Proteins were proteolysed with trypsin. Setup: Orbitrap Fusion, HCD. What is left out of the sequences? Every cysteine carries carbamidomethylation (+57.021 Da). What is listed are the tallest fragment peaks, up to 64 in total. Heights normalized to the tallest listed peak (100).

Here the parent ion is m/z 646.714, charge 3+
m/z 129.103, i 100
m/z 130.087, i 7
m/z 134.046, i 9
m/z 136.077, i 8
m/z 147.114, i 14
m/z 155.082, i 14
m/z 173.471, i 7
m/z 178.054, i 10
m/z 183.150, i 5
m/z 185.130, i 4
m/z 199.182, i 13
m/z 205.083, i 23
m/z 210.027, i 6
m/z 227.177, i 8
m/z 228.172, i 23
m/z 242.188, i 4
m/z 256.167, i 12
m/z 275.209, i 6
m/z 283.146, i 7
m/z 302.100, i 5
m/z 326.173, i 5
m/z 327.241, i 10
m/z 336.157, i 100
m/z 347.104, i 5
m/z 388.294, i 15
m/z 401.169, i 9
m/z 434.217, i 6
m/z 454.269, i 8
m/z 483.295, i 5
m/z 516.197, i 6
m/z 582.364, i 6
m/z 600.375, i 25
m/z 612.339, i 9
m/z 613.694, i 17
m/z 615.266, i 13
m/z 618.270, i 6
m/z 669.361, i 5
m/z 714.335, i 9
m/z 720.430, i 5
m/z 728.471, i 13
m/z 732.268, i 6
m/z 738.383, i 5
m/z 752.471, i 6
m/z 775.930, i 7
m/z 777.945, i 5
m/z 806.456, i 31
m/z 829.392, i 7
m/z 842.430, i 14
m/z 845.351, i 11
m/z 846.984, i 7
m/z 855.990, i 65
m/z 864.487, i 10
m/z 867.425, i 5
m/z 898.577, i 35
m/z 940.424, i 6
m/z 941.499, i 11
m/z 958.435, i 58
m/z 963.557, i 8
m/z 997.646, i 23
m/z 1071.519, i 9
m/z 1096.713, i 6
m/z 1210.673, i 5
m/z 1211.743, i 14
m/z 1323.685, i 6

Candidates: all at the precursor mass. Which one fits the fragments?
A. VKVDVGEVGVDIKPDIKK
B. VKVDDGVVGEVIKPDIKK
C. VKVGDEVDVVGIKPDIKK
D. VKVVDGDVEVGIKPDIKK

C
Matched b and y ions by option: 12 for A, 11 for B, 19 for C and 14 for D.

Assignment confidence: secure, 99%
Fragment ions:
y1-H2O: 129.103
y1-NH3: 130.087
y1: 147.114
b2: 228.172
int VVG: 256.167
y2: 275.209
int GDE: 302.100
int PDI: 326.173
b3: 327.241
y3: 388.294
int VGDE: 401.169
int IKPD: 454.269
y5-H2O: 582.364
y5: 600.375
y17^3+: 613.694
y13^2+: 720.430
y6: 728.471
b15^2+: 775.930
y14^2+: 777.945
y15^2+: 806.456
b8: 842.430
y16-H2O^2+: 846.984
y16^2+: 855.990
y8: 898.577
b9: 941.499
y9: 997.646
y10: 1096.713
b12: 1210.673
y11: 1211.743